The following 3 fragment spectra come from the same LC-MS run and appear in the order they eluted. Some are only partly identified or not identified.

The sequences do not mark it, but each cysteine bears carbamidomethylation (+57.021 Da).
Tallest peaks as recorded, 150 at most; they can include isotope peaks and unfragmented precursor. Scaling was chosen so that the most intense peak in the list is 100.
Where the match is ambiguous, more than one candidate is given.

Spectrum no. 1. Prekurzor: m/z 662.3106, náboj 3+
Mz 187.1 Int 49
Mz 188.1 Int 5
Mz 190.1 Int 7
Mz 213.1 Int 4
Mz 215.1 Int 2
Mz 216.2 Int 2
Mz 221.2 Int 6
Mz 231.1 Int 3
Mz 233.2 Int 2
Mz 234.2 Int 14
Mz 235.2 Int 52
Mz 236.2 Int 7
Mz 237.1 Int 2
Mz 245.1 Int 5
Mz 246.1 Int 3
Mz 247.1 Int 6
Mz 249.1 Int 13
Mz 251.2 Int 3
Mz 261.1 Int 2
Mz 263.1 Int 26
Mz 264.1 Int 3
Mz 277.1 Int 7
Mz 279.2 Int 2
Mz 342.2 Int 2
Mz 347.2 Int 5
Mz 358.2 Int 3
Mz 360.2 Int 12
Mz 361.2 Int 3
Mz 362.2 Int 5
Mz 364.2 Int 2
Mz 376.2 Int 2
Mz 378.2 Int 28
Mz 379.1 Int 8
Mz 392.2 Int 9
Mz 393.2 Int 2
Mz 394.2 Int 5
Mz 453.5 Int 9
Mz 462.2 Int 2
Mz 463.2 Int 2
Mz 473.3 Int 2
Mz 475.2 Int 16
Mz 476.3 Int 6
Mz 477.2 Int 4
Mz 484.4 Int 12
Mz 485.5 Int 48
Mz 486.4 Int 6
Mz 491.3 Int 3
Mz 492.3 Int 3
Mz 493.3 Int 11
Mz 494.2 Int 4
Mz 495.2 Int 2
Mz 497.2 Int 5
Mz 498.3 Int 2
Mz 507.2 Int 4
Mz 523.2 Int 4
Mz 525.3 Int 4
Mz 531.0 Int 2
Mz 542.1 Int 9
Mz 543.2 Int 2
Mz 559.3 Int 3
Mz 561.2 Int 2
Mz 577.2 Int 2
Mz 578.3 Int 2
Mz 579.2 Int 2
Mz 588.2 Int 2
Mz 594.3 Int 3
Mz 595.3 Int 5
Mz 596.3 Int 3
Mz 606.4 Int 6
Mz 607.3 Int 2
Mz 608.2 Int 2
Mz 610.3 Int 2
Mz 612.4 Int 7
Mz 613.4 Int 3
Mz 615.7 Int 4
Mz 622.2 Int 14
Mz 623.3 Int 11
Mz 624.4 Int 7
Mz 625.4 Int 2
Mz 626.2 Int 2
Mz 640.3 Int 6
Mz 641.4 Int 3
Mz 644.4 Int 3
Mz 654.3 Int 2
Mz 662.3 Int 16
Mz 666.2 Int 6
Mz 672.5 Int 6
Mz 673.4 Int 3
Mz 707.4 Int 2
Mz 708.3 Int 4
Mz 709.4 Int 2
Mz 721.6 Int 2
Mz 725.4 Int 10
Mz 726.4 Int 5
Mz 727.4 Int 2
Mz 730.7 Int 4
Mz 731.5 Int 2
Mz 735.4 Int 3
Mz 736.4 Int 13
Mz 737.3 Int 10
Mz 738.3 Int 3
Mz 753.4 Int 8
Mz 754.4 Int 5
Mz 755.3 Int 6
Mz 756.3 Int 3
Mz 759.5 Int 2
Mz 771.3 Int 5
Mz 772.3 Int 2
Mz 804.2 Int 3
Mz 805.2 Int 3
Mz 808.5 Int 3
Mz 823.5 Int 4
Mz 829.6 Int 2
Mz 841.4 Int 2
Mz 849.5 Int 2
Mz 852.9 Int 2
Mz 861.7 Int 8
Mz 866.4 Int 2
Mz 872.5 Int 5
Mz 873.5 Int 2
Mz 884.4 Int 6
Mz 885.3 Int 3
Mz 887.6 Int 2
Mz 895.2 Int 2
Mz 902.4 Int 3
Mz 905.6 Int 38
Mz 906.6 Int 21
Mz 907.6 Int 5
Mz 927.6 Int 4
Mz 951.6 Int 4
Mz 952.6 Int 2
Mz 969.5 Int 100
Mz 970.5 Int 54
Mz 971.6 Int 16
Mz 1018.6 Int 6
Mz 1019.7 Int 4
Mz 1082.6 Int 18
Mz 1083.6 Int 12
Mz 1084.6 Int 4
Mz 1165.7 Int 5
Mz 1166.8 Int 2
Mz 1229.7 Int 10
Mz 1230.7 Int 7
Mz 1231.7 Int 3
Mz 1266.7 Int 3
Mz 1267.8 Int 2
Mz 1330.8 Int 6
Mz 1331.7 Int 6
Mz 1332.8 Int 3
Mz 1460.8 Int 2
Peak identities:
235.2 → a2
485.5 → y8^2+
378.2 → b3
263.1 → b2
234.2 → y2
484.4 → y4
360.2 → b3-18
379.1 → b3 iso1
884.4 → b7-18
755.3 → b6
595.3 → y5-18
347.2 → y3
245.1 → b2-18
507.2 → b4-18
525.3 → b4
927.6 → y15^2+
885.3 → b7-18 iso1
361.2 → b3-18 iso1
756.3 → b6 iso1
902.4 → b7
1460.8 → y12
654.3 → b5
Candidate: MMDFETFLPM[+15.9949]LQ[+0.9840]HISK
Reliability: 40%
Competing matches: MMDFETFLP[+15.9949]MLQ[+0.9840]HISK [15%]; MMDFETFLPM[+15.9949]LQHISK with an M+1 precursor [10%]

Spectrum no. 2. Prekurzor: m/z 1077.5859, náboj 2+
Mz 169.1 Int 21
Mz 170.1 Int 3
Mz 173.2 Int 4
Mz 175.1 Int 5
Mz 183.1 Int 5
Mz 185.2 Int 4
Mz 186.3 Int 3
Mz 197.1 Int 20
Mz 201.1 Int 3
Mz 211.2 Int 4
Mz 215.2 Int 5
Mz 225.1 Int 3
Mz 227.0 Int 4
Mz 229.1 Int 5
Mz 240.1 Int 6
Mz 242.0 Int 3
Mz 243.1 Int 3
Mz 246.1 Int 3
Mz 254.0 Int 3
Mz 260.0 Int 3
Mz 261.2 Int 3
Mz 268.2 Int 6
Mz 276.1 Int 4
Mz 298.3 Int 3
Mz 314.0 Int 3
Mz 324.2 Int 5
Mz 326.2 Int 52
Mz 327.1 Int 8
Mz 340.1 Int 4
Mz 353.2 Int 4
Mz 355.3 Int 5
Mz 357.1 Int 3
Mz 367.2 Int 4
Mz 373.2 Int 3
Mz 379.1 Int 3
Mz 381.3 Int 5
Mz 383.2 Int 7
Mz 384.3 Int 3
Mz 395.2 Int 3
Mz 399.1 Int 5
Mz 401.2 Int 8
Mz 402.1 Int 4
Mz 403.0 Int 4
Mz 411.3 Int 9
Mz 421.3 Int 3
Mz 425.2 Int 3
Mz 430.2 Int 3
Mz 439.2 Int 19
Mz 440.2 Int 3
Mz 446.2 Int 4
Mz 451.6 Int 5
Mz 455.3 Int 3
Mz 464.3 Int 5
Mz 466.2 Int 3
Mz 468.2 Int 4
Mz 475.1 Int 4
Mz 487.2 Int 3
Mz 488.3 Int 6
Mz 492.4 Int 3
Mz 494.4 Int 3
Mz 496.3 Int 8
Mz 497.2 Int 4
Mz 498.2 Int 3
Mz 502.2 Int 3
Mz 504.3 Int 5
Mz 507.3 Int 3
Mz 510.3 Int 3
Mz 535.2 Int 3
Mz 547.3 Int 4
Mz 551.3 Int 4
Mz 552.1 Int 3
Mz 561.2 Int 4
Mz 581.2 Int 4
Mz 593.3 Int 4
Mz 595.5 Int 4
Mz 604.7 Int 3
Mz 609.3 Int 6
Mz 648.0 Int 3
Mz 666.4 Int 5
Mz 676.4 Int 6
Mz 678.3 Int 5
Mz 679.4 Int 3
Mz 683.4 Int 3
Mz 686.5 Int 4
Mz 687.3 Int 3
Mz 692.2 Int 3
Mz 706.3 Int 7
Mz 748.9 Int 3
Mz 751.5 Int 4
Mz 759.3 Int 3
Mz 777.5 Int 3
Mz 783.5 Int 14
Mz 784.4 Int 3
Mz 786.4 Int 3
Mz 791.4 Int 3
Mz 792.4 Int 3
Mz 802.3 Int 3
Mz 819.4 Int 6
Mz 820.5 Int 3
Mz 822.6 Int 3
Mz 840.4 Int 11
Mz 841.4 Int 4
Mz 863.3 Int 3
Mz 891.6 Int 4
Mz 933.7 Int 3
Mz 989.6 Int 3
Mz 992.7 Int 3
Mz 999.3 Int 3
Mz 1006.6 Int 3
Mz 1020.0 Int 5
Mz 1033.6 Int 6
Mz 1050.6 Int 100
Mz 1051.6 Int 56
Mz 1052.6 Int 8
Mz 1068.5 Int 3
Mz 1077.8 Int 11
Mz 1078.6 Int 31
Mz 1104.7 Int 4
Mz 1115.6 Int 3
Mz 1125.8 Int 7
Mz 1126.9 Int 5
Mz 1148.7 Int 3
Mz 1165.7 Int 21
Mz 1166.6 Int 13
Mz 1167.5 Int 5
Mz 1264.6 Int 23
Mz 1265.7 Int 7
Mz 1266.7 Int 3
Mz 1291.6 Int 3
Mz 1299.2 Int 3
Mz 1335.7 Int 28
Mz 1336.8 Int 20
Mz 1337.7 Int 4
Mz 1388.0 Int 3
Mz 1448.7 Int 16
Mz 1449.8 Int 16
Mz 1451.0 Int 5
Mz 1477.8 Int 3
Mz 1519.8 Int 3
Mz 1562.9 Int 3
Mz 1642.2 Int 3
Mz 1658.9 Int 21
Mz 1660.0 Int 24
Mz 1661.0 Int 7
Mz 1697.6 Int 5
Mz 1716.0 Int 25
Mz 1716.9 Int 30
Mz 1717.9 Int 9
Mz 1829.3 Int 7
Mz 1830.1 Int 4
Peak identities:
1050.6 → y10
1051.6 → y10 iso1
326.2 → b3
1716.9 → y17 iso1
1335.7 → y13
1716.0 → y17
1660.0 → y16 iso1
1264.6 → y12
1658.9 → y16
169.1 → a2
1165.7 → y11
1336.8 → y13 iso1
197.1 → b2
439.2 → b4
1448.7 → y14
1449.8 → y14 iso1
783.5 → y7
1166.6 → y11 iso1
840.4 → y8
411.3 → a4
401.2 → y3
496.3 → b5
1265.7 → y12 iso1
383.2 → y3-18
819.4 → b8
1033.6 → y10-17
488.3 → y4
175.1 → y1
1104.7 → b11
841.4 → y8 iso1
593.3 → b6
820.5 → b8 iso1
440.2 → b4 iso1
421.3 → b4-18
791.4 → a8
784.4 → y7 iso1
298.3 → a3
989.6 → b10
Candidate: PVEIGPILAVDPLGPPTSPER
Reliability: 90%
Competing matches: none in contention

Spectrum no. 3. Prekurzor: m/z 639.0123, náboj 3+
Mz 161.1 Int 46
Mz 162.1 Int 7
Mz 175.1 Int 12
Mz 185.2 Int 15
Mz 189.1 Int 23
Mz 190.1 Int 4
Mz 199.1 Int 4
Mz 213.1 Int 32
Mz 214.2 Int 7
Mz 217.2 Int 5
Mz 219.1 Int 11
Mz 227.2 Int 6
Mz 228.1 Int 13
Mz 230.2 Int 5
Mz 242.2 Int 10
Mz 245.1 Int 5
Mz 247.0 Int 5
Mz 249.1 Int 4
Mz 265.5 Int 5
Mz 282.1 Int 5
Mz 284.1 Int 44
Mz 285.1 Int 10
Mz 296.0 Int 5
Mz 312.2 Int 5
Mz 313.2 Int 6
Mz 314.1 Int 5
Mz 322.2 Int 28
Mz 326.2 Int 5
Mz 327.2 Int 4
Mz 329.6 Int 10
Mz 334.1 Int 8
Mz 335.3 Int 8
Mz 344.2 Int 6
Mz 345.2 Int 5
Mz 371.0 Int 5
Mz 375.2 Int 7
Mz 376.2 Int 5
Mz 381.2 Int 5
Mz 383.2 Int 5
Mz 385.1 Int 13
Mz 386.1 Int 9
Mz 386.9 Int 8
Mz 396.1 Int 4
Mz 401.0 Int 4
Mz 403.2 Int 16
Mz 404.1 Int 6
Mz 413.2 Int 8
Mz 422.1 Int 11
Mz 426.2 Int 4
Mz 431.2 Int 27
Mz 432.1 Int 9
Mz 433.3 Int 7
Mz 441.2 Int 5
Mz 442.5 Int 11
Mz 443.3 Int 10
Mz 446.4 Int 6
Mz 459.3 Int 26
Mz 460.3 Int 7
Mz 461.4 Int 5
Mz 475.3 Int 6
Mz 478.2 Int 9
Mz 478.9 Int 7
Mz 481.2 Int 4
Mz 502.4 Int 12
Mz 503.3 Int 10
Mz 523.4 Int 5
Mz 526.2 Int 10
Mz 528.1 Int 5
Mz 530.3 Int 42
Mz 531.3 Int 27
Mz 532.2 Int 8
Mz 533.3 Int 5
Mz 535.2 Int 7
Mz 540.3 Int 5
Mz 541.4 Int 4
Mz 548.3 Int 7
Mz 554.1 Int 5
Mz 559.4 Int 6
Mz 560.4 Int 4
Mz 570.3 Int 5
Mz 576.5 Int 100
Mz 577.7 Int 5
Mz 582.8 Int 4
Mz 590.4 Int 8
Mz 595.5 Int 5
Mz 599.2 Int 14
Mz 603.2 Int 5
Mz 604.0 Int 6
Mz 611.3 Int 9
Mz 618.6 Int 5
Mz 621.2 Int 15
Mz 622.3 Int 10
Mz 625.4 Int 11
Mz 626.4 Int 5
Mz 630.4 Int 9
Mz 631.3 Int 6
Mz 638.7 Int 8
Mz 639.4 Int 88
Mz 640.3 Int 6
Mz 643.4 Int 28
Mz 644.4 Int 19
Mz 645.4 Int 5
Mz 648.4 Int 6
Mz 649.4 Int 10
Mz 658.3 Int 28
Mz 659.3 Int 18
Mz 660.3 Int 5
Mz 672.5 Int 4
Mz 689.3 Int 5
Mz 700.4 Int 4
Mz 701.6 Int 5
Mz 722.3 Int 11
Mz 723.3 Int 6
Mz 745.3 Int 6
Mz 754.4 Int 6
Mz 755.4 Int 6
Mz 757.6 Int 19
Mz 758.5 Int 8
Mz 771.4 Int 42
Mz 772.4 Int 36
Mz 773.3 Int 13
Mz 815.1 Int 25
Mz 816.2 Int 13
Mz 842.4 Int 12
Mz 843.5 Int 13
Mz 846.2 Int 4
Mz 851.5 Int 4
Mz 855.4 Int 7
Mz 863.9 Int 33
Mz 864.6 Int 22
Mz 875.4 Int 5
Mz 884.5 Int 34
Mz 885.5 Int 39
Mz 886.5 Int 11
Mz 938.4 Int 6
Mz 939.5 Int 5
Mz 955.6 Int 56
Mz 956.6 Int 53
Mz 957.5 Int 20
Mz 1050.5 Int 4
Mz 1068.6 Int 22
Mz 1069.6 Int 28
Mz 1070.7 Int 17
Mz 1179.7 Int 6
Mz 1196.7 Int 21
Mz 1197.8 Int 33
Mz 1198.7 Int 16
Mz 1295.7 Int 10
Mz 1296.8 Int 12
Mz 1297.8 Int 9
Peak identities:
955.6 → y8
161.1 → a2
771.4 → y6
530.3 → y4
884.5 → y7
863.9 → y15^2+
322.2 → y2
643.4 → y5
459.3 → y3
815.1 → y14^2+
189.1 → b2
1068.6 → y9
1196.7 → y10
757.6 → y13^2+
175.1 → y1
625.4 → y5-18
1295.7 → y11
478.2 → y8^2+
460.3 → y3 iso1
754.4 → y6-17
648.4 → y11^2+
383.2 → b4-18
441.2 → y3-18
Candidate: TSPDAFVQIALQLAHFR with an M+1 precursor
Reliability: 75%
Competing matches: TSPDAFVQIALQ[+0.9840]LAHFR [15%]

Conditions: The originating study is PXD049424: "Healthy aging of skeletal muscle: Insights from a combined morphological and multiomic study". Organism(s): Homo sapiens. Cryosections lysed in SDS buffer with sonication, reduced (TCEP), alkylated (IAA), S-Trap trypsin digestion; nano-LC C18 120 min gradient, DIA acquisition on Orbitrap with iRT standards; MaxQuant library-based LFQ. Conditions of this sample: material: skeletal muscle biopsy; clinical group: healthy (no neuromuscular disorder); extract: whole tissue protein lysate, tryptic digest. Enzyme used for proteolysis: trypsin. Run on Orbitrap Fusion Lumos, fragmented with HCD. Expect fragment mass errors of up to 0.5 m/z.